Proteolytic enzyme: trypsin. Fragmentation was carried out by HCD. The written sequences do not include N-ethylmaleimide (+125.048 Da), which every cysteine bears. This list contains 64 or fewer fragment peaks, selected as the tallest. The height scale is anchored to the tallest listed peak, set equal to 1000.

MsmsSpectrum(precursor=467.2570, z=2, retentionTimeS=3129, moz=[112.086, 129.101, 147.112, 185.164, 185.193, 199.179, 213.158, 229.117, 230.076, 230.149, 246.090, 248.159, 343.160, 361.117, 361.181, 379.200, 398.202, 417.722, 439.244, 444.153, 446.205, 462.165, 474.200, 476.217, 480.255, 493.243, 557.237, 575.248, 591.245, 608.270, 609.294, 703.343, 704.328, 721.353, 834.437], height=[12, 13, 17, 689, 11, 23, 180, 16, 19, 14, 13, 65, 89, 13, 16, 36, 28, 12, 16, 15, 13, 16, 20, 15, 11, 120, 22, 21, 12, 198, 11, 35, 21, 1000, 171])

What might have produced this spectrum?
* VIIDNMTK 99%

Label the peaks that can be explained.
y1-H2O (129.101); y1 (147.112); a2 (185.164); b2 (213.158); internal ID (229.117); internal DN (230.076); y2-H2O (230.149); internal NM (246.090); y2 (248.159); internal IDN (343.160); internal DNM (361.117); y6²⁺ (361.181); y3 (379.200); y7²⁺ (417.722); internal DNMT (462.165); internal IDNM (474.200); y4-NH3 (476.217); y4 (493.243); y5-NH3 (591.245); y5 (608.270); y6-H2O (703.343); y6-NH3 (704.328); y6 (721.353); y7 (834.437)

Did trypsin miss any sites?
No.

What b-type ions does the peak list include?
b2.